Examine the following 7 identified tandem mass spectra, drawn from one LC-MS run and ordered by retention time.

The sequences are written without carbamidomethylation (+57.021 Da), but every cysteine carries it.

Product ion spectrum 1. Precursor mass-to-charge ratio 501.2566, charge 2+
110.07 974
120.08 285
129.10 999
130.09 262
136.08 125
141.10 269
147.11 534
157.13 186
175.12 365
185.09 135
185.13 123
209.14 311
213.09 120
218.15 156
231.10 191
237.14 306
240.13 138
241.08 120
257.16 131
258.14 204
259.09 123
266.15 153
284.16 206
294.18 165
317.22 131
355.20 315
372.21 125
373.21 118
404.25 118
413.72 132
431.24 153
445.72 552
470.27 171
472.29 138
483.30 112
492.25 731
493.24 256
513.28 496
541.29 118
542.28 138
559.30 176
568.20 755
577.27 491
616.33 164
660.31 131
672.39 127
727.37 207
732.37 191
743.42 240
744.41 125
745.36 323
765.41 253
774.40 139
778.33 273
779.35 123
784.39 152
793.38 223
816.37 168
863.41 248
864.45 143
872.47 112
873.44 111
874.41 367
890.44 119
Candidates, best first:
1) EEAIQHFK (99%)
PTMs: none | Monoisotopic mass: 1000.4978 Da | Error: +0.9 ppm | Cleavages seen: 7 of 7 | Order taken from the database: none
Fragment assignments:
110.07 974 imm H
120.08 285 imm F
129.10 999 y1-H2O
130.09 262 y1-NH3
136.08 125 unassigned
141.10 269 unassigned
147.11 534 y1
157.13 186 unassigned
175.12 365 unassigned
185.09 135 unassigned
185.13 123 unassigned
209.14 311 unassigned
213.09 120 unassigned
218.15 156 unassigned
231.10 191 a2
237.14 306 unassigned
240.13 138 unassigned
241.08 120 b2-H2O
257.16 131 unassigned
258.14 204 unassigned
259.09 123 b2
266.15 153 unassigned
284.16 206 unassigned
294.18 165 y2
317.22 131 unassigned
355.20 315 unassigned
372.21 125 y6 2+
373.21 118 unassigned
404.25 118 unassigned
413.72 132 unassigned
431.24 153 y3
445.72 552 unassigned
470.27 171 unassigned
472.29 138 unassigned
483.30 112 unassigned
492.25 731 prec-H2O 2+
493.24 256 unassigned
513.28 496 unassigned
541.29 118 unassigned
542.28 138 y4-NH3
559.30 176 y4
568.20 755 unassigned
577.27 491 unassigned
616.33 164 unassigned
660.31 131 unassigned
672.39 127 y5
727.37 207 unassigned
732.37 191 unassigned
743.42 240 y6
744.41 125 unassigned
745.36 323 unassigned
765.41 253 unassigned
774.40 139 unassigned
778.33 273 unassigned
779.35 123 unassigned
784.39 152 unassigned
793.38 223 unassigned
816.37 168 unassigned
863.41 248 unassigned
864.45 143 unassigned
872.47 112 y7
873.44 111 unassigned
874.41 367 unassigned
890.44 119 unassigned

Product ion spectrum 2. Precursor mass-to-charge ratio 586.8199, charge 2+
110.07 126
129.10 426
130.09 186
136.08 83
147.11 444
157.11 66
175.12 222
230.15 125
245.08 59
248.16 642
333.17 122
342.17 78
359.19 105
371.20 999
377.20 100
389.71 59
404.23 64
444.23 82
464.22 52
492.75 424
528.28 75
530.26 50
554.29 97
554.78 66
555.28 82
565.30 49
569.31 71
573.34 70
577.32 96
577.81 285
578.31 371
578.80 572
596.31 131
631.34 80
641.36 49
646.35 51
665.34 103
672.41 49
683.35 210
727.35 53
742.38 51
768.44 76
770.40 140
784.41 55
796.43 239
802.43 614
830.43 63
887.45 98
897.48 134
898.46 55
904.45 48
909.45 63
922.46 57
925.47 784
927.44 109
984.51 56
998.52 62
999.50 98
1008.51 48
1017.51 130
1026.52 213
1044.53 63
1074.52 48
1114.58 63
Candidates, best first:
1) RVDPQSLETK (99%)
PTMs: none | Monoisotopic mass: 1171.6197 Da | Error: +4.7 ppm | Cleavages seen: 6 of 9 | Order taken from the database: R1-D3, P4-Q5
Fragment assignments:
110.07 126 unassigned
129.10 426 y1-H2O
130.09 186 y1-NH3
136.08 83 unassigned
147.11 444 y1
157.11 66 unassigned
175.12 222 unassigned
230.15 125 y2-H2O
245.08 59 unassigned
248.16 642 y2
333.17 122 b6-H2O 2+
342.17 78 b6 2+
359.19 105 y3-H2O
371.20 999 b3
377.20 100 y3
389.71 59 b7-H2O 2+
404.23 64 unassigned
444.23 82 unassigned
464.22 52 unassigned
492.75 424 unassigned
528.28 75 unassigned
530.26 50 unassigned
554.29 97 unassigned
554.78 66 unassigned
555.28 82 unassigned
565.30 49 unassigned
569.31 71 unassigned
573.34 70 unassigned
577.32 96 y5
577.81 285 prec-H2O 2+
578.31 371 prec-NH3 2+
578.80 572 unassigned
596.31 131 b5
631.34 80 unassigned
641.36 49 unassigned
646.35 51 unassigned
665.34 103 b6-H2O
672.41 49 unassigned
683.35 210 b6
727.35 53 unassigned
742.38 51 unassigned
768.44 76 unassigned
770.40 140 unassigned
784.41 55 y7-H2O
796.43 239 b7
802.43 614 y7
830.43 63 unassigned
887.45 98 unassigned
897.48 134 a8
898.46 55 unassigned
904.45 48 unassigned
909.45 63 unassigned
922.46 57 unassigned
925.47 784 b8
927.44 109 unassigned
984.51 56 unassigned
998.52 62 y9-H2O
999.50 98 y9-NH3
1008.51 48 b9-H2O
1017.51 130 unassigned
1026.52 213 b9
1044.53 63 unassigned
1074.52 48 unassigned
1114.58 63 unassigned

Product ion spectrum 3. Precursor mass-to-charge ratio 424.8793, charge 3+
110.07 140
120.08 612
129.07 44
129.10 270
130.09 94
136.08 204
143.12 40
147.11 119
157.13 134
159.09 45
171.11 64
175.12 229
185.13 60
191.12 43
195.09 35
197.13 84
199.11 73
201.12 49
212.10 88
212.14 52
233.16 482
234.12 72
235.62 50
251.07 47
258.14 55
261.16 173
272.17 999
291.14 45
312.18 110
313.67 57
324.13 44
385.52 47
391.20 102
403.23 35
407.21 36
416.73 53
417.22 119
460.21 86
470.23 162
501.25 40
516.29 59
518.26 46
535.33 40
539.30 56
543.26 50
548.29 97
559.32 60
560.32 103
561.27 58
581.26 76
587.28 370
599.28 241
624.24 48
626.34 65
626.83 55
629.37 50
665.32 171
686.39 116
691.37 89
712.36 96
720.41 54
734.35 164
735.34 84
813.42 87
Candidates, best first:
1) TPNFTLEGHEK (99%)
PTMs: none | Monoisotopic mass: 1271.6146 Da | Error: +1.1 ppm | Cleavages seen: 6 of 10 | Order taken from the database: T1-P2, N3-F4, G8-E10
Fragment assignments:
110.07 140 imm H
120.08 612 imm F
129.07 44 unassigned
129.10 270 y1-H2O
130.09 94 y1-NH3
136.08 204 unassigned
143.12 40 unassigned
147.11 119 y1
157.13 134 unassigned
159.09 45 unassigned
171.11 64 a2
175.12 229 unassigned
185.13 60 unassigned
191.12 43 unassigned
195.09 35 unassigned
197.13 84 unassigned
199.11 73 b2
201.12 49 unassigned
212.10 88 unassigned
212.14 52 unassigned
233.16 482 unassigned
234.12 72 unassigned
235.62 50 y4 2+
251.07 47 unassigned
258.14 55 y2-H2O
261.16 173 unassigned
272.17 999 unassigned
291.14 45 y5-H2O 2+
312.18 110 unassigned
313.67 57 unassigned
324.13 44 internal-EGH
385.52 47 unassigned
391.20 102 unassigned
403.23 35 unassigned
407.21 36 y7 2+
416.73 53 unassigned
417.22 119 unassigned
460.21 86 b4
470.23 162 y4
501.25 40 unassigned
516.29 59 unassigned
518.26 46 unassigned
535.33 40 unassigned
539.30 56 unassigned
543.26 50 b5-H2O
548.29 97 unassigned
559.32 60 unassigned
560.32 103 unassigned
561.27 58 b5
581.26 76 y5-H2O
587.28 370 unassigned
599.28 241 y5
624.24 48 unassigned
626.34 65 unassigned
626.83 55 unassigned
629.37 50 unassigned
665.32 171 unassigned
686.39 116 unassigned
691.37 89 unassigned
712.36 96 y6
720.41 54 unassigned
734.35 164 unassigned
735.34 84 unassigned
813.42 87 y7

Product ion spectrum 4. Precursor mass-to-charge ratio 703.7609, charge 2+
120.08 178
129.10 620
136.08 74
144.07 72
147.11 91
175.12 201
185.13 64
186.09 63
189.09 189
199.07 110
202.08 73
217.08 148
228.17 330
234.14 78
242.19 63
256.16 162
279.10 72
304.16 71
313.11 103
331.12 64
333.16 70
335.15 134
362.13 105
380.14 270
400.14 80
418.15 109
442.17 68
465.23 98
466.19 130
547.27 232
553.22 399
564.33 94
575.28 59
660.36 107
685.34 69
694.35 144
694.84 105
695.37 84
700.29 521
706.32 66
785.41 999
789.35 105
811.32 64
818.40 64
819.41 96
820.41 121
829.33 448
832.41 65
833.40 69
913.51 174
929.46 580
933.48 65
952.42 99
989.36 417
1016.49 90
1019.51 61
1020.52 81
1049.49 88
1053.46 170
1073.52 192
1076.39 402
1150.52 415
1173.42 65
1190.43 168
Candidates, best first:
1) DTNSCEFSMCR (99%)
PTMs: only the fixed ones | Monoisotopic mass: 1405.5061 Da | Error: +0.8 ppm | Cleavages seen: 9 of 10 | Order taken from the database: D1-T2
Fragment assignments:
120.08 178 imm F
129.10 620 unassigned
136.08 74 unassigned
144.07 72 unassigned
147.11 91 unassigned
175.12 201 y1
185.13 64 unassigned
186.09 63 unassigned
189.09 189 a2
199.07 110 b2-H2O
202.08 73 unassigned
217.08 148 b2
228.17 330 unassigned
234.14 78 unassigned
242.19 63 unassigned
256.16 162 unassigned
279.10 72 unassigned
304.16 71 unassigned
313.11 103 b3-H2O
331.12 64 b3
333.16 70 unassigned
335.15 134 y2
362.13 105 unassigned
380.14 270 unassigned
400.14 80 b4-H2O
418.15 109 b4
442.17 68 unassigned
465.23 98 unassigned
466.19 130 y3
547.27 232 unassigned
553.22 399 y4
564.33 94 unassigned
575.28 59 unassigned
660.36 107 unassigned
685.34 69 unassigned
694.35 144 unassigned
694.84 105 unassigned
695.37 84 unassigned
700.29 521 y5
706.32 66 unassigned
785.41 999 unassigned
789.35 105 unassigned
811.32 64 y6-H2O
818.40 64 unassigned
819.41 96 unassigned
820.41 121 unassigned
829.33 448 y6
832.41 65 unassigned
833.40 69 unassigned
913.51 174 unassigned
929.46 580 unassigned
933.48 65 unassigned
952.42 99 unassigned
989.36 417 y7
1016.49 90 unassigned
1019.51 61 unassigned
1020.52 81 unassigned
1049.49 88 unassigned
1053.46 170 unassigned
1073.52 192 unassigned
1076.39 402 y8
1150.52 415 unassigned
1173.42 65 unassigned
1190.43 168 y9

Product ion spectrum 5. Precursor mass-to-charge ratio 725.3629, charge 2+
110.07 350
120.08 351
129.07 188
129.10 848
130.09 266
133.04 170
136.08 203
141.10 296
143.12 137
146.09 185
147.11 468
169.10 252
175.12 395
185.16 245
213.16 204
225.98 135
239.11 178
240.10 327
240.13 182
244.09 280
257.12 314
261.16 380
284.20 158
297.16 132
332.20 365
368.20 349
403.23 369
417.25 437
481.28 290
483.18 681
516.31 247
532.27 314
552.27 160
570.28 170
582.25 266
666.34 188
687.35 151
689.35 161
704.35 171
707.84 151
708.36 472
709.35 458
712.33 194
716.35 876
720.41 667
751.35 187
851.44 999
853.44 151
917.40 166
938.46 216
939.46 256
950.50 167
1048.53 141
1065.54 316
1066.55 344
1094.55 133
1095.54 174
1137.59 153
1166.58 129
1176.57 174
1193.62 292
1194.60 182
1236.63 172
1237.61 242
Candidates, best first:
1) QQQDVMGFLAANK (99%)
PTMs: none | Monoisotopic mass: 1448.7082 Da | Error: +2.1 ppm | Cleavages seen: 10 of 12 | Order taken from the database: G7-F8
Fragment assignments:
110.07 350 unassigned
120.08 351 imm F
129.07 188 unassigned
129.10 848 y1-H2O
130.09 266 y1-NH3
133.04 170 unassigned
136.08 203 unassigned
141.10 296 unassigned
143.12 137 unassigned
146.09 185 unassigned
147.11 468 y1
169.10 252 unassigned
175.12 395 unassigned
185.16 245 unassigned
213.16 204 unassigned
225.98 135 unassigned
239.11 178 b2-H2O
240.10 327 b2-NH3
240.13 182 unassigned
244.09 280 internal-QD
257.12 314 b2
261.16 380 y2
284.20 158 unassigned
297.16 132 unassigned
332.20 365 y3
368.20 349 unassigned
403.23 369 y4
417.25 437 unassigned
481.28 290 unassigned
483.18 681 b4-NH3
516.31 247 y5
532.27 314 unassigned
552.27 160 unassigned
570.28 170 unassigned
582.25 266 b5-NH3
666.34 188 unassigned
687.35 151 unassigned
689.35 161 unassigned
704.35 171 unassigned
707.84 151 unassigned
708.36 472 unassigned
709.35 458 unassigned
712.33 194 unassigned
716.35 876 prec-H2O 2+
720.41 667 y7
751.35 187 unassigned
851.44 999 y8
853.44 151 unassigned
917.40 166 unassigned
938.46 216 unassigned
939.46 256 unassigned
950.50 167 y9
1048.53 141 y10-NH3
1065.54 316 y10
1066.55 344 y10 M+1
1094.55 133 unassigned
1095.54 174 unassigned
1137.59 153 unassigned
1166.58 129 unassigned
1176.57 174 y11-NH3
1193.62 292 y11
1194.60 182 unassigned
1236.63 172 unassigned
1237.61 242 unassigned

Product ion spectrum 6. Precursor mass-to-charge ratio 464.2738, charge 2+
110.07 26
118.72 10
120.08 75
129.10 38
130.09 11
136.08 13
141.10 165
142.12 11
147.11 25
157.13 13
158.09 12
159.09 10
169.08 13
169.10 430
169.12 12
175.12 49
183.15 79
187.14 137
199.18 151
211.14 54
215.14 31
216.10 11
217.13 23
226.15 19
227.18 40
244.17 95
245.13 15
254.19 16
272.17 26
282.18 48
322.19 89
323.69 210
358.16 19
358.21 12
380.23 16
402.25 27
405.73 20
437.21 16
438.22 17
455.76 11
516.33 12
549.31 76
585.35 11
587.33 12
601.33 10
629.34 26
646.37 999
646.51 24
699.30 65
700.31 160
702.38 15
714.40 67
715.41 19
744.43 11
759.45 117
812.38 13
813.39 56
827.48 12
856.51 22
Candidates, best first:
1) APIPFLNR (99%)
PTMs: none | Monoisotopic mass: 926.5338 Da | Error: -0.8 ppm | Cleavages seen: 6 of 7 | Order taken from the database: L6-N7
Fragment assignments:
110.07 26 unassigned
118.72 10 unassigned
120.08 75 imm F
129.10 38 unassigned
130.09 11 unassigned
136.08 13 unassigned
141.10 165 a2
142.12 11 unassigned
147.11 25 unassigned
157.13 13 unassigned
158.09 12 y1-NH3
159.09 10 unassigned
169.08 13 unassigned
169.10 430 b2
169.12 12 unassigned
175.12 49 y1
183.15 79 internal-PI-CO
187.14 137 unassigned
199.18 151 unassigned
211.14 54 internal-PI
215.14 31 unassigned
216.10 11 unassigned
217.13 23 internal-PF-CO
226.15 19 unassigned
227.18 40 unassigned
244.17 95 unassigned
245.13 15 internal-PF
254.19 16 a3
272.17 26 unassigned
282.18 48 b3
322.19 89 unassigned
323.69 210 y5 2+
358.16 19 unassigned
358.21 12 internal-IPF
380.23 16 y6 2+
402.25 27 y3
405.73 20 unassigned
437.21 16 unassigned
438.22 17 unassigned
455.76 11 prec-NH3 2+
516.33 12 unassigned
549.31 76 y4
585.35 11 unassigned
587.33 12 unassigned
601.33 10 unassigned
629.34 26 y5-NH3
646.37 999 y5
646.51 24 unassigned
699.30 65 unassigned
700.31 160 unassigned
702.38 15 unassigned
714.40 67 unassigned
715.41 19 unassigned
744.43 11 unassigned
759.45 117 y6
812.38 13 unassigned
813.39 56 unassigned
827.48 12 unassigned
856.51 22 y7

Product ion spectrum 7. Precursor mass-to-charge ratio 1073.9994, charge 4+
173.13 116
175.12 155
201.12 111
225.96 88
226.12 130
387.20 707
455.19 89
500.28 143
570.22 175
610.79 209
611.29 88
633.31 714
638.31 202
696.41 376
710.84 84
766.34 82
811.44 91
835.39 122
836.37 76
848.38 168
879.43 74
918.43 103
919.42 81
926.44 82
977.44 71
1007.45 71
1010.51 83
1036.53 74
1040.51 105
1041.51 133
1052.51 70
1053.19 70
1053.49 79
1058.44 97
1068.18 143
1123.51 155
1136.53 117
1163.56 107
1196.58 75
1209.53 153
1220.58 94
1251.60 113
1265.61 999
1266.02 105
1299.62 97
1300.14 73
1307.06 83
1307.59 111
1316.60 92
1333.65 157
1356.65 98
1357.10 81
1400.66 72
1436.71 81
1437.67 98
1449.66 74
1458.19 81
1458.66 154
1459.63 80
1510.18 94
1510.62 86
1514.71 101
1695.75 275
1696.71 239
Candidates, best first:
1) WTNHVPICDPLSCDPPPDDAEITVQGLPQNDDPVLPDR (90%)
PTMs: only the fixed ones | Monoisotopic mass: 4291.9790 Da | Error: -2.5 ppm | Cleavages seen: 12 of 37 | Order taken from the database: W1-V5, P6-D9, P10-L11, C13-D14, P15-L27, P28-Q29, N30-D31, P33-V34, P36-D37
Fragment assignments:
173.13 116 internal-LS-CO
175.12 155 y1
201.12 111 internal-LS
225.96 88 unassigned
226.12 130 internal-PQ
387.20 707 y3
455.19 89 internal-PQND
500.28 143 y4
570.22 175 internal-PQNDD
610.79 209 unassigned
611.29 88 unassigned
633.31 714 y11 2+
638.31 202 b5
696.41 376 y6
710.84 84 b12 2+
766.34 82 unassigned
811.44 91 y7
835.39 122 unassigned
836.37 76 unassigned
848.38 168 b14 2+
879.43 74 unassigned
918.43 103 unassigned
919.42 81 unassigned
926.44 82 unassigned
977.44 71 unassigned
1007.45 71 unassigned
1010.51 83 unassigned
1036.53 74 unassigned
1040.51 105 y9
1041.51 133 y9 M+1
1052.51 70 unassigned
1053.19 70 unassigned
1053.49 79 unassigned
1058.44 97 unassigned
1068.18 143 unassigned
1123.51 155 b9
1136.53 117 unassigned
1163.56 107 unassigned
1196.58 75 unassigned
1209.53 153 unassigned
1220.58 94 unassigned
1251.60 113 unassigned
1265.61 999 y11
1266.02 105 unassigned
1299.62 97 y24 2+
1300.14 73 unassigned
1307.06 83 b23-H2O 2+
1307.59 111 unassigned
1316.60 92 b11-NH3
1333.65 157 b11
1356.65 98 unassigned
1357.10 81 b24-NH3 2+
1400.66 72 unassigned
1436.71 81 unassigned
1437.67 98 unassigned
1449.66 74 b26-NH3 2+
1458.19 81 unassigned
1458.66 154 unassigned
1459.63 80 unassigned
1510.18 94 unassigned
1510.62 86 unassigned
1514.71 101 b27 2+
1695.75 275 b14
1696.71 239 unassigned

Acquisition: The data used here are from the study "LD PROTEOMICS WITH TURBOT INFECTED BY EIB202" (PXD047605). Source organism: Scophthalmus maximus. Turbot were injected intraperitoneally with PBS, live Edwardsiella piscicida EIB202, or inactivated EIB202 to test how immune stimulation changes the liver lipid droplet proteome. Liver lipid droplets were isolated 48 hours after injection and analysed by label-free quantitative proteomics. Conditions of this sample: material: liver lipid droplets; time: 48 hours post-injection; treatment: PBS injection (control). Digestion: trypsin. Fragmentation by HCD; spectra measured on Q Exactive HF.